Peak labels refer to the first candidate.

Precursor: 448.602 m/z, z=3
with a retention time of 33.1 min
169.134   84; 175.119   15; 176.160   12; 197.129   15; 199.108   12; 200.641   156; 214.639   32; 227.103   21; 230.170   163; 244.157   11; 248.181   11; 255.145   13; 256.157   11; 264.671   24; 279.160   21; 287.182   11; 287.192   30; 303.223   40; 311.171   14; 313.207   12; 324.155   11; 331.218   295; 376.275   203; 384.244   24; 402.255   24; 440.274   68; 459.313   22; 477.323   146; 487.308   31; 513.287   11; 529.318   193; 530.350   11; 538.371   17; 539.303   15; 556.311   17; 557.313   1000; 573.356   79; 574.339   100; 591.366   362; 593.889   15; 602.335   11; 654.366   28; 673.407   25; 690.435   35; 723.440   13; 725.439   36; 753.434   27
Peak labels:
m/z 557.313: b3
m/z 591.366: y3
m/z 331.218: b1
m/z 376.275: y1
m/z 529.318: a3
m/z 230.170: tag ion
m/z 477.323: y2
m/z 574.339: y3-NH3
m/z 169.134: int(PV-CO)
m/z 573.356: y3-H2O
m/z 303.223: a1
m/z 725.439: a5
m/z 690.435: y4
m/z 654.366: b4
m/z 753.434: b5
m/z 673.407: y4-NH3
m/z 459.313: y2-H2O
m/z 227.103: int(PE)
m/z 539.303: b3-H2O
m/z 197.129: int(PV)
m/z 311.171: int(PVN)
m/z 199.108: int(PE-CO)
m/z 287.182: y3-H2O++
m/z 324.155: int(PEP)
Sequence: (tmt)-TPEPVNTK(tmt) (prob. 99%)
Modified residues: a TMT 6/10/11-plex tag on the N-terminus and a TMT 6/10/11-plex tag on K8 | Monoisotopic mass: 1342.7862 Da | Explained intensity: 83% | Bond coverage: 6 of 7 | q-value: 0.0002 | Taxon: Drosophila melanogaster | Observed mass: 1342.784 Da | Stretches of unproven order: P2-E3

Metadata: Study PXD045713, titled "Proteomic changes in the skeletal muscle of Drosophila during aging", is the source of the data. The biological material was derived from Drosophila melanogaster. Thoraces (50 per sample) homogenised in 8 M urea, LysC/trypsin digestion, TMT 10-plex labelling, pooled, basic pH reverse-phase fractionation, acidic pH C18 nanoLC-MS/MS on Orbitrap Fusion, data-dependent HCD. Experimental condition: run type: fraction series; strain: w1118; material: thorax (skeletal muscle), male; mixed conditions: age 1 week and 8 weeks; fraction: 12. Digestion protease: trypsin. Spectra from Orbitrap Fusion, fragmentation method HCD.